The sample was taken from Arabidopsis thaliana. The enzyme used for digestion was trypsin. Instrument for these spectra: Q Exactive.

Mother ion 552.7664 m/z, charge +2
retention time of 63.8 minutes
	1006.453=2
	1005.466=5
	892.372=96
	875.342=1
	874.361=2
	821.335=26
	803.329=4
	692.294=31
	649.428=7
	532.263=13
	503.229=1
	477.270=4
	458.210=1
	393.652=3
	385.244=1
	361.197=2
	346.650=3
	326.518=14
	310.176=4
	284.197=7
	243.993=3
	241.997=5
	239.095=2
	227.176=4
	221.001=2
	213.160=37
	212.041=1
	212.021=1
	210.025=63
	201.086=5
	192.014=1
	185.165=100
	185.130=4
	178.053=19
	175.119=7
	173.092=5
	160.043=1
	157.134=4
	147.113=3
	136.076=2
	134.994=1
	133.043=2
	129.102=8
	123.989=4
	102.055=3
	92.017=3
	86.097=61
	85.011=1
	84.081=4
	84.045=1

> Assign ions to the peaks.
{"175.119": "y1 +R", "361.197": "y2 +W", "532.263": "y4 +GN", "692.294": "y5 +C[+57.0215]", "346.650": "y5(2+)", "821.335": "y6 +E", "892.372": "y7 +A", "503.229": "y8(2+) +I", "213.160": "b2 +VI", "284.197": "b3 +A", "458.210": "y3-NH3", "803.329": "y6-H2O", "874.361": "y7-H2O", "875.342": "y7-NH3", "185.165": "a2", "157.134": "int. IA-CO", "173.092": "int. AE-CO", "185.130": "int. IA", "201.086": "int. AE", "84.045": "imm. E-H2O", "86.097": "imm. L/I", "102.055": "imm. E", "133.043": "imm. C(cam)"}

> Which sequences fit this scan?
VIAEC[+57.0215]GNWR
Posterior probability: 0.99

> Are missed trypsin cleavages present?
No site was missed.

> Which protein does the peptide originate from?
NAD(P)H-quinone oxidoreductase subunit N, chloroplastic (ndhN, Q9LVM2), residues 184 to 192.

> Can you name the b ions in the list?
b2 and b3.